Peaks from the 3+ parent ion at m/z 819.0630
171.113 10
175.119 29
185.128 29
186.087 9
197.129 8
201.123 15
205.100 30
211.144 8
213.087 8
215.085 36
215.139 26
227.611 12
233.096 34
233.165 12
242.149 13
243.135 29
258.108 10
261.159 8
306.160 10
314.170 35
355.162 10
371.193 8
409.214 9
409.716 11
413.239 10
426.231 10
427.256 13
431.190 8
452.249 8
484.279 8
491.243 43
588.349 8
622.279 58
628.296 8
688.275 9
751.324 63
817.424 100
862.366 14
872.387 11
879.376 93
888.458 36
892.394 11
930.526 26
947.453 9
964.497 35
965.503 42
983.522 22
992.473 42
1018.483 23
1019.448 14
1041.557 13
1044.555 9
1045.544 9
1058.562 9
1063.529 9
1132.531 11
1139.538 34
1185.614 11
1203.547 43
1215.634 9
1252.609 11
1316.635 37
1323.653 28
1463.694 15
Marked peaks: 175.119 (y1) | 185.128 (internal IA) | 186.087 (internal AN) | 201.123 (internal TV) | 205.100 (a2) | 215.085 (b2-H2O) | 215.139 (internal EI-CO) | 233.096 (b2) | 233.165 (internal LF-CO) | 242.149 (internal LQ) | 243.135 (internal EI) | 258.108 (internal QE) | 261.159 (internal LF) | 306.160 (y2) | 314.170 (internal EIA) | 371.193 (internal LQE) | 427.256 (internal EIAL) | 431.190 (y7-H2O(2+)) | 491.243 (y4) | 622.279 (y5) | 751.324 (y6) | 862.366 (y7-NH3) | 872.387 (b8-H2O) | 879.376 (y7) | 992.473 (y8) | 1018.483 (b18(2+)) | 1139.538 (y9) | 1203.547 (b11) | 1252.609 (y10) | 1316.635 (b12) | 1323.653 (y11) | 1463.694 (b13)
Rank 1: MTVSGNYHEIALFLQEMANMR
Est. probability: 90%
Molecular formula: C106H167N29O32S3; Theoretical neutral mass: 2454.1494 Da; Precursor mass error: +7.2 ppm; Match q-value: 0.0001; Protein match: PilO (pilO, Q306N4); Location: 135-155; Protein's organism: Myxococcus xanthus; Neutral mass: 2454.167 Da; Stretches of unproven order: M1-T2, V3-I10

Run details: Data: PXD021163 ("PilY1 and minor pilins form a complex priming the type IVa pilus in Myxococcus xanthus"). Species sampled: Myxococcus xanthus DK 1622. The sample: strain: DK1622 derivative. Cleavage enzyme: trypsin. Instrument of acquisition: Q Exactive.